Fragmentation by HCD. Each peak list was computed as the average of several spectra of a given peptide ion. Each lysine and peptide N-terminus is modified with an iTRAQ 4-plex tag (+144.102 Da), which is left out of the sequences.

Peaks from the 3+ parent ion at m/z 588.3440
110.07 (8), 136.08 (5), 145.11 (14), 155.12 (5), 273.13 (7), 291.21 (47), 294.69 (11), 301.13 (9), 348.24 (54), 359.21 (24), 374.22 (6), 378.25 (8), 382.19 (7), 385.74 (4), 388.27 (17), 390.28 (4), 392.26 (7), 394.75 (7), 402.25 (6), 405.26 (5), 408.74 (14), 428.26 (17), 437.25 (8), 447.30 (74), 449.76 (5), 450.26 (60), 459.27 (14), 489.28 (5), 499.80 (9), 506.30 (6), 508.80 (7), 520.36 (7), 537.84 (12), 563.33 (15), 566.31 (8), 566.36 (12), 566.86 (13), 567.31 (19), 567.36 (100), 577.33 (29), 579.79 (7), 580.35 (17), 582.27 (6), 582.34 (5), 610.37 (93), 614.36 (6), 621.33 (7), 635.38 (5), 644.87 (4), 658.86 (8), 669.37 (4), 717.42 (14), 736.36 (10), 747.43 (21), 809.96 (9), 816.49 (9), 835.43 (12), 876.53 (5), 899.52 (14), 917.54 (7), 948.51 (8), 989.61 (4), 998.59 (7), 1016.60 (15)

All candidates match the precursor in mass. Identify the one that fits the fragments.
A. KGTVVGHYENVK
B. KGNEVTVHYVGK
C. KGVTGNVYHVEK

KGNEVTVHYVGK, listed as B. Matched b and y ions stand at 2 for A, 17 for B and 1 for C.

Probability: 0.99
Peak annotations: {"610.37": "y4", "447.30": "y3", "450.26": "b6-18^2", "348.24": "y2", "291.21": "y1", "577.33": "b8^2", "359.21": "b4^2", "747.43": "y5", "1016.60": "b7", "408.74": "b5^2", "145.11": "cleaved tag", "717.42": "b4", "459.27": "b6^2", "899.52": "b6-18", "294.69": "b3^2", "301.13": "internal-HY", "499.80": "b7-18^2", "816.49": "b5", "110.07": "imm(H)", "437.25": "internal-VTVH", "658.86": "b9^2", "508.80": "b7^2", "998.59": "b7-18", "273.13": "internal-HY-28", "917.54": "b6", "374.22": "y5^2", "136.08": "imm(Y)", "582.34": "precursor-18^3"}